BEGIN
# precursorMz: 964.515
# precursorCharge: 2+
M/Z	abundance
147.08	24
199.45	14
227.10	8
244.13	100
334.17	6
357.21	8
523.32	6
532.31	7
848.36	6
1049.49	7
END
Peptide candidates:
#1 YGIVVIDEC[+57.0215]PGVGIVLPQ | fairly high
PTMs: carbamidomethylation on C9
Share of listed intensity explained: 89%
Bonds covered: 6 of 17
Protein match: Beta-glucuronidase (Gusb, P06760)
Residues: 395-412
Taxon: Rattus norvegicus
Fragment assignments: 147.08 (y1), 227.10 (y2-NH3), 244.13 (y2), 334.17 (b3), 357.21 (y3), 523.32 (int(PGVGIV)), 532.31 (b5), 1049.49 (b9)

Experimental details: Taxon: Rattus norvegicus. Sample details: method: nanoLC-MS/MS, data-dependent acquisition, label-free. The digest was prepared with trypsin.